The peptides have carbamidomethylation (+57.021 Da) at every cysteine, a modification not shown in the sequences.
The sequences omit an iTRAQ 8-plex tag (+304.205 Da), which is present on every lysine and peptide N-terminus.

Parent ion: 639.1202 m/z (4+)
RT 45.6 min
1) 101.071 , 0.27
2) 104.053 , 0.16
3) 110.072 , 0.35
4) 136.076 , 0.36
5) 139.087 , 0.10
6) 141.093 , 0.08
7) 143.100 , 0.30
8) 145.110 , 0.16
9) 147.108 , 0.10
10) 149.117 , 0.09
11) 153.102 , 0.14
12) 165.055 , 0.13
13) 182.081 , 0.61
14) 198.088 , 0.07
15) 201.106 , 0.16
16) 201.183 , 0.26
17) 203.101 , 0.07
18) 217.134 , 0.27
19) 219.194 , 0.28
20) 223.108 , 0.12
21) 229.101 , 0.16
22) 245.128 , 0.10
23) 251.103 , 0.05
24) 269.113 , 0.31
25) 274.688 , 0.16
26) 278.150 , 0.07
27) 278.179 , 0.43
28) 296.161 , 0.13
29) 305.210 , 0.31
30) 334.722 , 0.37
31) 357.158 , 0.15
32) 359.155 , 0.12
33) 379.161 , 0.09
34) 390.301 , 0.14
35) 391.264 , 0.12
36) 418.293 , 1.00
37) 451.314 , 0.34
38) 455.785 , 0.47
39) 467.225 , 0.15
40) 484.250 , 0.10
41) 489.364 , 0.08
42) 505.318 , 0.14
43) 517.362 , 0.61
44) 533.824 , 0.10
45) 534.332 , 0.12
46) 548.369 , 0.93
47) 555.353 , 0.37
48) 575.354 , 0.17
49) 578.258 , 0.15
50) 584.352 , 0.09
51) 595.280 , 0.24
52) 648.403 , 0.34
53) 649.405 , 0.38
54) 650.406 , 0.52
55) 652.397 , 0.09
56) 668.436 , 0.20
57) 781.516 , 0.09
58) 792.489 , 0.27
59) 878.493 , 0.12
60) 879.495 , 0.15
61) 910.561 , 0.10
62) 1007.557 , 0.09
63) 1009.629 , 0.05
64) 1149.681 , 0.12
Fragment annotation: 418.29 (b1), 548.37 (y2), 455.79 (b5++), 278.18 (b2++), 555.35 (b2), 334.72 (b3++), 110.07 (immonium H), 451.31 (y1), 305.21 (tag ion), 217.13 (int. PF-CO), 792.49 (y4), 101.07 (immonium Q), 595.28 (int. PPTGNQ), 668.44 (b3), 274.69 (y2++), 467.23 (int. PPTGN), 505.32 (b6++), 390.30 (a1), 296.16 (int. TPP), 1149.68 (b8-H2O), 391.26 (b4++), 910.56 (b5), 533.82 (b7++), 245.13 (int. PF), 584.35 (b8++), 781.52 (b4), 278.15 (int. TPP-H2O), 1009.63 (b6)
Likeliest peptide: LHIIEVGTPPTGNQPFPK, 99%
Elemental formula: C104[13C]14H189N29[15N]2O31; Error: -2.3 ppm; Matched intensity: 51%; Bond coverage: 11 of 17; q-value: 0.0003; Observed mass: 2552.452 Da; Order taken from the database: P9-Q14, P15-F16

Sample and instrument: Digestion: trypsin. The mass spectrometer was Q Exactive.